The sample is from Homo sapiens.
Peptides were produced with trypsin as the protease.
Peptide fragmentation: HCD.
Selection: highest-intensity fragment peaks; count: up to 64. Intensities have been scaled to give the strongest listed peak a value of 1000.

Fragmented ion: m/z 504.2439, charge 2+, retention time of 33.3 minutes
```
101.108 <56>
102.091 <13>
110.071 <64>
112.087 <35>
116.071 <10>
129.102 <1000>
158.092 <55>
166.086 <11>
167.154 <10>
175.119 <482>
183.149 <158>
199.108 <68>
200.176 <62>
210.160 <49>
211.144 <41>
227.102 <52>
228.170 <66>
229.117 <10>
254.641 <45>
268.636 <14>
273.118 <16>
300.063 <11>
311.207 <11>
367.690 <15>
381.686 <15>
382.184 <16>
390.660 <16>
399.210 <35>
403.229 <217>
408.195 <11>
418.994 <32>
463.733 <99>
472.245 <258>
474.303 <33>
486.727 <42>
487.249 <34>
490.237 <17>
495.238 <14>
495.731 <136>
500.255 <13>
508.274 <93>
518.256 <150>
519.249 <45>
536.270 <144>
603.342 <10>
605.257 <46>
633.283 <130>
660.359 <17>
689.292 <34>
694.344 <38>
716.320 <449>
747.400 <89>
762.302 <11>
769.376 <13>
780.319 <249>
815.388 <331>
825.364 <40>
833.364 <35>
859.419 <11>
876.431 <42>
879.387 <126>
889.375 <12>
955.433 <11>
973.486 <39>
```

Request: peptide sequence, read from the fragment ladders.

Since the precursor at m/z 504.2439 has charge 2+, its neutral mass is 1006.473 Da.

The y series goes from the C-terminus, and its starting value is water plus a proton (19.018):
y1 175.119: +156.101 = R
y3 403.229: +228.110 = a gap consistent with D + L/I, or E + V, or M + P
y4 518.256: +115.027 = D
y5 633.283: +115.027 = D
y6 780.319: +147.036 = M(+15.99)
y7 879.387: +99.068 = V
From the end of the y ladder to the whole peptide (MH+): 128.09 = K

b-ion series, N-terminus onward, starting at 1.007 (a proton):
b2 228.170: +227.163 = a gap consistent with K + V
b4 490.237: +262.067 = a gap consistent with D + M(+15.99), or M + M
b5 605.257: +115.020 = D
b7 833.364: +228.107 = a gap consistent with D + L/I, or E + V, or M + P
How far from the last b ion to MH+ minus water? 156.11 = R

That gives KVM[Oxidation]DD[228.107]R; these steps do not settle the rest.

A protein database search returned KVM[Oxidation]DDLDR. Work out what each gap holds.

LD accounts for the 228.107 gap (calc. 228.111).
Its calculated mass is 1006.475 Da, and the precursor gives 1006.473.

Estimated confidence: 99%
Explained peaks: 101.108 [a_1] | 112.087 [immonium R-NH3] | 158.092 [y_1-NH3] | 175.119 [y_1] | 200.176 [a_2] | 210.160 [b_2-H2O] | 211.144 [b_2-NH3] | 228.170 [b_2] | 273.118 [y_2-NH3] | 311.207 [b_3-CH4SO] | 390.660 [y_6++] | 403.229 [y_3] | 472.245 [parent-CH4SO++] | 490.237 [b_4] | 495.238 [parent-H2O++] | 495.731 [parent-NH3++] | 518.256 [y_4] | 605.257 [b_5] | 633.283 [y_5] | 716.320 [y_6-CH4SO] | 762.302 [y_6-H2O] | 769.376 [b_7-CH4SO] | 780.319 [y_6] | 815.388 [y_7-CH4SO] | 833.364 [b_7] | 879.387 [y_7]